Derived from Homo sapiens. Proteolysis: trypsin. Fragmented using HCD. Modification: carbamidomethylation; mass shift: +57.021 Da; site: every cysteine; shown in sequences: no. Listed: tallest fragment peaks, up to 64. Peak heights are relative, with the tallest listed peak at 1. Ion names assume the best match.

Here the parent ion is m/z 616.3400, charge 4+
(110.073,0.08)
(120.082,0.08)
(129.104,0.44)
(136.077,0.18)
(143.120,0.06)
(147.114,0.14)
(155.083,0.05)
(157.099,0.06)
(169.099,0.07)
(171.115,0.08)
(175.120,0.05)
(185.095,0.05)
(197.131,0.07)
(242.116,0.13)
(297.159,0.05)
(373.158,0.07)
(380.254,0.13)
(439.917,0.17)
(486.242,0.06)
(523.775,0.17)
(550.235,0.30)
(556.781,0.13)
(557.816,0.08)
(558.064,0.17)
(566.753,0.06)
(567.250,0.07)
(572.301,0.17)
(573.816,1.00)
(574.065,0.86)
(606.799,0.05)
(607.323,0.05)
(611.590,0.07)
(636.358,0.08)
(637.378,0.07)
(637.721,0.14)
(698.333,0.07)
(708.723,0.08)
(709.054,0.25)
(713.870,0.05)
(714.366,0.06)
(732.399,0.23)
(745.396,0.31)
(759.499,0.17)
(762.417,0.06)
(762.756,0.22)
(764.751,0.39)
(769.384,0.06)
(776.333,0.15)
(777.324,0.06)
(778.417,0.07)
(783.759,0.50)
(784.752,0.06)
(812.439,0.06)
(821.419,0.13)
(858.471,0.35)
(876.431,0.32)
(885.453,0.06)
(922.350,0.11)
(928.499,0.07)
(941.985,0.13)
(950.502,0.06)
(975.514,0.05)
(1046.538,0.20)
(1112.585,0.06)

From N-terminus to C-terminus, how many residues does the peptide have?
Its length is 22 residues.

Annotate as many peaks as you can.
ion	m/z
y1 +K	147.11
y7	876.43
y8 +V	975.51
y9 2+ +H	556.78
y12 2+ +VSQ	713.87
y14 2+ +SQ	821.42
y15 2+ +Q	885.45
y16 2+ +I	941.99
y18 3+ +LK	708.72
y19 3+ +A	732.40
y20 3+ +P	764.75
y20 4+	573.82
y21 3+ +G	783.76
b2 +LG	171.12
y1-H2O	129.10
y7-CH4SO	812.44
y13-NH3 2+	769.38
a2	143.12
imm(H)	110.07
imm(F)	120.08
imm(Y)	136.08
y20 4+ iso1	574.07
y12 2+ iso1	714.37

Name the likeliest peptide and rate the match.
LGPALKIQSQVSQHVGSM[Oxidation]FYKK
Confidence: 0.99
Also possible: n/a